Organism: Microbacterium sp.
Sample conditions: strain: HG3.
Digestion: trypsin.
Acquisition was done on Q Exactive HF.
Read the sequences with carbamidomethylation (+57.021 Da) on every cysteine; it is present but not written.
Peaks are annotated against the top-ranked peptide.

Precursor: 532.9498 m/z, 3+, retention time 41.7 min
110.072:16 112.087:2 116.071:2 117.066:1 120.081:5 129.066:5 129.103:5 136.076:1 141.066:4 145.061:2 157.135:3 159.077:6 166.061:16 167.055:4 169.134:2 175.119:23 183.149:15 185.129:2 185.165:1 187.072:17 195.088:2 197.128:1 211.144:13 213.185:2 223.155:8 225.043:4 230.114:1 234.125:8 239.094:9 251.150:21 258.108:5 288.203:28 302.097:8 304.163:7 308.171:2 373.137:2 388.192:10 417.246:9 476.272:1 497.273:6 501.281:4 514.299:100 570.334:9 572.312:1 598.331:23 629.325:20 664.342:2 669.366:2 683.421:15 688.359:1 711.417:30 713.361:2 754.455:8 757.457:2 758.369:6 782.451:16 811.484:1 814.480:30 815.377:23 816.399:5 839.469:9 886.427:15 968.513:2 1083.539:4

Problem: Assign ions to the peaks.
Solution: [(112.087, "imm(R-17)"), (117.066, "a(2)"), (129.066, "AG internal"), (145.061, "b(2)"), (157.135, "LA-28 internal"), (159.077, "GE-28 internal"), (175.119, "y(1)"), (183.149, "PL-28 internal"), (185.129, "LA internal"), (187.072, "GE internal"), (211.144, "PL internal"), (234.125, "b(5)-18(2+)"), (258.108, "AGE internal"), (302.097, "GED internal"), (304.163, "y(2)"), (373.137, "AGED internal"), (388.192, "b(4)"), (417.246, "y(3)"), (497.273, "y(4)-17"), (514.299, "y(4)"), (570.334, "a(6)"), (598.331, "b(6)"), (629.325, "y(5)"), (683.421, "a(7)"), (711.417, "b(7)"), (754.455, "a(8)"), (758.369, "y(6)"), (782.451, "b(8)"), (811.484, "a(9)"), (839.469, "b(9)"), (886.427, "y(8)"), (968.513, "b(10)"), (1083.539, "b(11)")]

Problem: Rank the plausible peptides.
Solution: GSSRPLLAGEDPLER (high, 99%)

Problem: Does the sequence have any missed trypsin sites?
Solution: None were missed.

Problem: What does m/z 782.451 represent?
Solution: m/z 782.451 = b(8); the first 8 residues (GSSRPLLA), charge 1+.

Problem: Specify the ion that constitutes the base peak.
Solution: The annotation at m/z 514.299 is y(4), which stands for the last 4 residues (PLER), charge 1+.

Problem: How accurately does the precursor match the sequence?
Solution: The deviation from the calculated m/z of 532.9495 is +0.5 ppm.